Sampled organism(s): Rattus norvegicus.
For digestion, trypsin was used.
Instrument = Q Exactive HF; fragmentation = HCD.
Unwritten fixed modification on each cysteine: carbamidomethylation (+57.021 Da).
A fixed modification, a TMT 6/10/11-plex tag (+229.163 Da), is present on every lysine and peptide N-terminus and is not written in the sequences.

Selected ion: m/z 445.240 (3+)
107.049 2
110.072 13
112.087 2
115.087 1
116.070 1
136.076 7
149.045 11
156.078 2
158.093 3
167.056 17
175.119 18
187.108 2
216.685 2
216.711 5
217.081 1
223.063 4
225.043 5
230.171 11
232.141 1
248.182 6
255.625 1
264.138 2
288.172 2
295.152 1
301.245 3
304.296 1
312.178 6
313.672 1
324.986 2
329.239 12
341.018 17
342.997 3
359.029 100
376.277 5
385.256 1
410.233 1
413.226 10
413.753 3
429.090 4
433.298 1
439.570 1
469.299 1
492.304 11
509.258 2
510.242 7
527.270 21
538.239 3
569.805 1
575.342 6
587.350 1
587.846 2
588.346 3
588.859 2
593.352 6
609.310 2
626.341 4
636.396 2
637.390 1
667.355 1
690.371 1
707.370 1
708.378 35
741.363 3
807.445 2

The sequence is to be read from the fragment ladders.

Neutral mass 1332.698 Da (precursor m/z 445.240, 3+).

Beginning at water plus a proton (19.018), read the y ions from the C-terminus:
y1 175.119: +156.101 = R
y2 312.178: +137.059 = H
y3 413.226: +101.048 = T
y4 527.270: +114.044 = N
y5 626.341: +99.071 = V
y6 741.363: +115.022 = D
Between the last y ion and the whole peptide (MH+): 592.34 = an unresolved gap

b ions: N-terminus first, starting mass one proton (1.007):
b1 329.239: +328.232 = V with the terminal +229.16
b2 492.304: +163.065 = Y
b3 593.352: +101.048 = T
b4 708.378: +115.026 = D
b5 807.445: +99.067 = V

The peptide matched here is VYTDVNTHR; its mass is calculated as 1332.699 Da.

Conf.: 99%
Peak annotations: y(1) (175.119), y(2) (312.178), y(3) (413.226), y(4) (527.270), y(4)^2+ (264.138), y(5) (626.341), y(5)^2+ (313.672), y(6) (741.363), b(1) (329.239), b(2) (492.304), b(3) (593.352), b(4) (708.378), b(5) (807.445), y(1)-NH3 (158.093), y(2)-NH3 (295.152), y(4)-H2O (509.258), y(4)-NH3 (510.242), y(4)-NH3^2+ (255.625), y(5)-NH3 (609.310), b(3)-H2O (575.342), b(4)-H2O (690.371), a(1) (301.245), prec^2+ (667.355), int TD (217.081), imm H (110.072), imm R-NH3 (112.087), imm Y (136.076), whole tag (230.171)